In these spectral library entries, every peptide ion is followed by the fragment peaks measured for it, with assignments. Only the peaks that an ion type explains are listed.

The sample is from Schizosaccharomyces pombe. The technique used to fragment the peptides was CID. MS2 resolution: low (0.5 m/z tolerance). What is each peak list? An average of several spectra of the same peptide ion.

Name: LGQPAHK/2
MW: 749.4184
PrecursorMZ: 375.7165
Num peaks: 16
147.10 8 y1+
171.20 10 b2+
266.20 5 y2-H2O+
271.20 3 a3+
284.20 4 y2+
299.20 16 b3+
319.30 17 y6++
366.80 52 precursor-H2O++
452.20 100 y4+
453.30 19 y4+ isotope
563.30 9 y5-NH3+
580.30 7 y5+
604.40 18 b6+
605.30 5 b6+ isotope
637.30 19 y6+
638.40 5 y6+ isotope
Est. probability: 99%

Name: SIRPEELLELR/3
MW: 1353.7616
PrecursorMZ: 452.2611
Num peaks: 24
173.10 8 a2+
201.20 7 b2+
265.70 17 y4++
288.30 19 y2+
322.30 14 y5++
356.80 16 b6++
413.40 100 b7++
417.30 79 y3+
418.20 14 y3+ isotope
437.30 17 b4-NH3+
461.00 9 b8-H2O++
469.90 88 b8++
500.00 4 y8++
530.40 66 y4+
531.40 12 y4+ isotope
534.30 18 b9++
577.80 66 y9++
583.40 6 b5+
591.00 6 b10++
643.50 10 y5+
712.50 24 b6+
713.50 7 b6+ isotope
825.40 22 b7+
826.40 7 b7+ isotope
Est. probability: 99%